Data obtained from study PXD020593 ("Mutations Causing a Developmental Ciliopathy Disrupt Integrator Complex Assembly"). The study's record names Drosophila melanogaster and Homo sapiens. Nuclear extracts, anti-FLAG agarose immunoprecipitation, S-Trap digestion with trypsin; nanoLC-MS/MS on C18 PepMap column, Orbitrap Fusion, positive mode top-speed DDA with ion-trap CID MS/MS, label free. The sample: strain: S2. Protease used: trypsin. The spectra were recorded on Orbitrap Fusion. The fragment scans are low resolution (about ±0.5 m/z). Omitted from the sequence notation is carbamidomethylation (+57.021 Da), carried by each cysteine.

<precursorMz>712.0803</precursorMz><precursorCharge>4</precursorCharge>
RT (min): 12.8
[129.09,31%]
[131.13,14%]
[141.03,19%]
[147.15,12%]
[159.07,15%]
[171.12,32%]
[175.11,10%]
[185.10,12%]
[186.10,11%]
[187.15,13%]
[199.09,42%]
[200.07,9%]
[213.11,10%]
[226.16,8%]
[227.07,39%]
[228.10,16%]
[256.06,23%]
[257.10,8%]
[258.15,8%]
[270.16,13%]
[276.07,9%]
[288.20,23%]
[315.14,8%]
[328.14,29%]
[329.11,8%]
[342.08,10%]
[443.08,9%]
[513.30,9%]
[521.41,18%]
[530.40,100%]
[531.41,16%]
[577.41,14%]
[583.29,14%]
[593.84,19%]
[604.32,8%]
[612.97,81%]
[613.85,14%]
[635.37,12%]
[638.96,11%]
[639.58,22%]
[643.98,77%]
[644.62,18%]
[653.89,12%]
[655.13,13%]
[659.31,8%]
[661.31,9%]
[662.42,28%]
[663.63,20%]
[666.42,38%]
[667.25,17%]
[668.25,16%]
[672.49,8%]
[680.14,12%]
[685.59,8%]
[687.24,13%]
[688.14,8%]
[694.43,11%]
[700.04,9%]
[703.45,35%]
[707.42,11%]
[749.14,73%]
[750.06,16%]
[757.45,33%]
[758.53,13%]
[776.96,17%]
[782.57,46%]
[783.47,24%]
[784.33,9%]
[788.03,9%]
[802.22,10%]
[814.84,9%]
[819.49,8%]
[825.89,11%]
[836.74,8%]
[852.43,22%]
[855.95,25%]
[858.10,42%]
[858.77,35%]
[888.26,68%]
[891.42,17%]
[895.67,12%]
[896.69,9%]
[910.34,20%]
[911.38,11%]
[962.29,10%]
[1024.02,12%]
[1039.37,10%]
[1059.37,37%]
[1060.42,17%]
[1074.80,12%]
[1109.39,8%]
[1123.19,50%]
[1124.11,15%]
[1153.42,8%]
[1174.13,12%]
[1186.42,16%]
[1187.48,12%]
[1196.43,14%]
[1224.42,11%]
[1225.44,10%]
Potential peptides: {"ASDPETPTSVARDENTDPATEKQEEK": "very high"}
Mods: none
Theoretical neutral mass: 2844.2897 Da
Share of listed intensity explained: 27%
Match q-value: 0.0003
Organism: Drosophila melanogaster
Neutral mass: 2844.292 Da
Fragment matches:
129.09 → y1-18
131.13 → a2
141.03 → b2-18
147.15 → y1
159.07 → b2
256.06 → b3-18
276.07 → y2
530.40 → y9^2
583.29 → b6-18
661.31 → y5
749.14 → y20^3
836.74 → b16^2
858.10 → y23^3
891.42 → y7
895.67 → y15^2
962.29 → y8
1024.02 → y18^2
1059.37 → y9
1060.42 → y9+i
1074.80 → y19^2
1123.19 → y20^2